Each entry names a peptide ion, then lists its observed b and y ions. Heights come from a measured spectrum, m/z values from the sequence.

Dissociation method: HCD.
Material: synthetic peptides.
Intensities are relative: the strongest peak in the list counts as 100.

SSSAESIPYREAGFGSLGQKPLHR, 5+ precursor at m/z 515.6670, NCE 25
1) 175.071	3 b2
2) 175.119	2 y1
3) 261.661	1 y4^2+
4) 316.863	1 y8^3+
5) 333.140	1 b4
6) 345.873	1 y9^3+
7) 364.881	1 y10^3+
8) 389.738	1 y6^2+
9) 413.903	1 y11^3+
10) 418.248	6 y7^2+
11) 462.183	2 b5
12) 518.307	3 y9^2+
13) 522.315	5 y4
14) 546.817	7 y10^2+
15) 549.215	8 b6
16) 551.638	1 y15^3+
17) 605.992	5 y16^3+
18) 638.343	100 y17^3+
19) 648.862	1 y12^2+
20) 650.410	1 y5
21) 668.312	1 b13^2+
22) 676.038	1 y18^3+
23) 705.048	3 y19^3+
24) 748.062	3 y20^3+
25) 771.741	1 y21^3+
26) 835.490	1 y7

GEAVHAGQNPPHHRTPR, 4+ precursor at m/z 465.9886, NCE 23
1) 187.071	20 b2
2) 258.108	4 b3
3) 311.651	1 b7^2+
4) 333.186	11 y8^3+
5) 333.693	1 y5^2+
6) 357.177	1 b4
7) 371.200	2 y9^3+
8) 375.680	2 b8^2+
9) 402.223	1 y6^2+
10) 432.702	3 b9^2+
11) 450.749	15 y7^2+
12) 456.573	3 y12^3+
13) 481.228	1 b10^2+
14) 494.236	1 b5
15) 496.912	3 b14^3+
16) 499.276	38 y8^2+
17) 502.259	25 y13^3+
18) 535.282	13 y14^3+
19) 556.297	14 y9^2+
20) 558.961	100 y15^3+
21) 565.273	1 b6
22) 601.975	2 y16^3+
23) 620.326	1 y10^2+
24) 622.294	1 b7
25) 648.837	4 y11^2+
26) 684.356	8 y12^2+
27) 750.353	5 b8
28) 752.885	2 y13^2+
29) 864.396	5 b9

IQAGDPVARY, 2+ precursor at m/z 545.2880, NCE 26
1) 182.081	1 y1
2) 242.150	47 b2
3) 303.174	3 y5^2+
4) 313.187	10 b3
5) 338.182	1 y2
6) 360.687	1 y6^2+
7) 370.208	1 b4
8) 389.198	1 y7^2+
9) 409.219	4 y3
10) 424.717	1 y8^2+
11) 454.751	2 b9^2+
12) 485.235	8 b5
13) 488.746	12 y9^2+
14) 508.288	1 y4
15) 605.341	39 y5
16) 681.357	1 b7
17) 720.367	4 y6
18) 752.394	1 b8
19) 777.389	22 y7
20) 848.426	100 y8
21) 908.495	1 b9
22) 976.485	5 y9

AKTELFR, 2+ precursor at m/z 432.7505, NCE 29
1) 175.119	9 y1
2) 200.139	22 b2
3) 301.187	3 b3
4) 322.187	3 y2
5) 333.184	1 y5^2+
6) 397.232	11 y6^2+
7) 435.271	11 y3
8) 564.314	20 y4
9) 665.362	100 y5
10) 793.457	2 y6

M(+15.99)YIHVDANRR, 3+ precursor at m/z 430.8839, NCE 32
1) 175.119	32 y1
2) 258.654	54 y4^2+
3) 311.106	4 b2
4) 316.167	10 y5^2+
5) 365.701	23 y6^2+
6) 424.190	8 b3
7) 434.231	100 y7^2+
8) 490.773	74 y8^2+
9) 516.300	12 y4
10) 572.305	32 y9^2+
11) 631.327	6 y5
12) 660.317	1 b5
13) 730.395	5 y6

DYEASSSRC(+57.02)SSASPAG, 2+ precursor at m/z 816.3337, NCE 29
1) 147.076	2 y2
2) 244.129	100 y3
3) 279.098	12 b2
4) 331.161	25 y4
5) 402.198	1 y5
6) 408.140	12 b3
7) 479.177	5 b4
8) 489.230	1 y6
9) 566.209	3 b5
10) 615.738	1 b11^2+
11) 651.257	2 b12^2+
12) 694.773	3 b13^2+
13) 736.293	2 y8
14) 743.299	3 b14^2+
15) 778.818	2 b15^2+
16) 892.394	3 y9
17) 896.374	3 b8
18) 979.426	4 y10
19) 1056.405	2 b9
20) 1066.458	7 y11
21) 1143.437	5 b10
22) 1153.490	9 y12
23) 1224.527	8 y13
24) 1230.469	4 b11
25) 1301.506	16 b12
26) 1353.570	2 y14
27) 1388.538	38 b13

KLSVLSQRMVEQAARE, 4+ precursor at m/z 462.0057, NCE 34
1) 148.060	99 y1
2) 188.103	1 y3^2+
3) 223.622	5 y4^2+
4) 242.186	34 b2
5) 271.189	3 b5^2+
6) 304.162	13 y2
7) 304.859	5 b8^3+
8) 314.705	2 b6^2+
9) 329.218	7 b3
10) 375.199	70 y3
11) 428.287	56 b4
12) 446.236	100 y4
13) 456.785	34 b8^2+
14) 506.268	28 y13^3+
15) 522.305	28 b9^2+
16) 541.371	9 b5
17) 545.277	7 y9^2+
18) 571.839	29 b10^2+
19) 574.294	34 y5
20) 609.306	11 y10^2+
21) 636.361	35 b11^2+
22) 652.822	41 y11^2+
23) 700.390	7 b12^2+
24) 703.337	8 y6
25) 709.364	4 y12^2+
26) 802.405	3 y7
27) 802.415	3 y14^2+

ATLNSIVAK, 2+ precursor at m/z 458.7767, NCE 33
1) 147.113	19 y1
2) 173.092	39 b2
3) 218.150	37 y2
4) 286.176	1 b3
5) 317.218	48 y3
6) 372.734	3 y7^2+
7) 423.258	1 y8^2+
8) 430.302	12 y4
9) 487.251	1 b5
10) 517.334	38 y5
11) 631.377	100 y6
12) 744.461	64 y7
13) 845.509	8 y8

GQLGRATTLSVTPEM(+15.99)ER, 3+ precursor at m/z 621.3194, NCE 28
1) 175.119	4 y1
2) 186.087	12 b2
3) 299.171	3 b3
4) 339.150	39 y5^2+
5) 389.674	21 y6^2+
6) 393.217	2 b8^2+
7) 449.759	2 b9^2+
8) 451.197	4 y3
9) 493.275	7 b10^2+
10) 512.294	3 b5
11) 542.809	2 b11^2+
12) 580.240	5 y4
13) 583.331	2 b6
14) 593.333	15 b12^2+
15) 677.292	100 y5
16) 684.379	4 b7
17) 778.340	52 y6
18) 782.393	7 y14^2+
19) 785.426	14 b8
20) 838.935	11 y15^2+
21) 877.408	12 y7
22) 898.510	17 b9
23) 964.440	17 y8
24) 985.543	20 b10
25) 1084.611	11 b11
26) 1185.659	6 b12

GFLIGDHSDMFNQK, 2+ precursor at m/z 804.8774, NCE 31
1) 147.113	36 y1
2) 205.097	55 b2
3) 275.171	7 y2
4) 318.181	100 b3
5) 389.214	17 y3
6) 536.283	7 y4
7) 589.748	20 y10^2+
8) 646.290	52 y11^2+
9) 667.323	27 y5
10) 702.832	31 y12^2+
11) 740.373	23 b7
12) 782.350	16 y6
13) 869.382	24 y7
14) 942.432	17 b9
15) 1006.441	31 y8
16) 1073.472	17 b10
17) 1121.468	7 y9
18) 1178.490	68 y10
19) 1220.541	19 b11
20) 1291.574	28 y11
21) 1334.583	16 b12